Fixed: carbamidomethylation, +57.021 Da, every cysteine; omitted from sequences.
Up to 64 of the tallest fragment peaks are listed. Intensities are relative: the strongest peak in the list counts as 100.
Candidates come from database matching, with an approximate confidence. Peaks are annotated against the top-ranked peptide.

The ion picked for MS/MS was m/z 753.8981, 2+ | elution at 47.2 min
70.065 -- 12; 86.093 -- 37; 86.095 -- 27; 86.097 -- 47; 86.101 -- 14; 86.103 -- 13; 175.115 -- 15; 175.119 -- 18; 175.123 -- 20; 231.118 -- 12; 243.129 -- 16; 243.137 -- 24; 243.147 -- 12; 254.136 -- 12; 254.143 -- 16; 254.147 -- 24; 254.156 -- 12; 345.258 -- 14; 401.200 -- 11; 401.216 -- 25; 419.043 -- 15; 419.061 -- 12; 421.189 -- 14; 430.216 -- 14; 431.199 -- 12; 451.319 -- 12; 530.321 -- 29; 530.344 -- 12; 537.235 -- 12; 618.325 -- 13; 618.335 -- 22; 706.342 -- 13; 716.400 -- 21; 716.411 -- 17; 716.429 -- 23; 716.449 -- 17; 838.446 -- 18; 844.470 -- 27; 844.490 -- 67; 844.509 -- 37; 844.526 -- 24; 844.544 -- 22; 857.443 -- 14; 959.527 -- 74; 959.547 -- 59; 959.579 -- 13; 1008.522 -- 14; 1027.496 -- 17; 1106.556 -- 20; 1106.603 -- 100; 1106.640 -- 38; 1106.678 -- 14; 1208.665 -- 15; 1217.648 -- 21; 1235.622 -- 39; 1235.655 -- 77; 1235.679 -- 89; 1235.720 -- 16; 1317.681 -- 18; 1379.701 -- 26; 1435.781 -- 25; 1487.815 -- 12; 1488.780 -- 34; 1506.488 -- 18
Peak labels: 175.119 y1 | 530.321 y4 | 716.411 y5 | 844.509 y6 | 959.527 y7 | 1106.603 y8 | 1235.655 y9 | 618.325 y9(2+) | 1435.781 y11 | 401.200 b4 | 1217.648 y9-H2O | 254.147 b3-H2O | 86.097 imm(L/I)
Match: ASIEFDKWLIER
Confidence in the match: 0.99
Mods: none
Calculated mass: 1505.7878 Da
Mass error: -4.1 ppm
Intensity explained: 31%
Bonds covered: 8 of 11
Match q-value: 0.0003

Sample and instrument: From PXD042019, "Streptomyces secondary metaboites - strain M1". The material is from Streptomyces globisporus. Sample details: strain: M1 (rhizosphere isolate); material: mycelium (intracellular proteins); time: 3 days; extract: tryptic/Lys-C peptides of TCA-precipitated protein. The protease here was trypsin. Instrument of acquisition: TripleTOF 5600.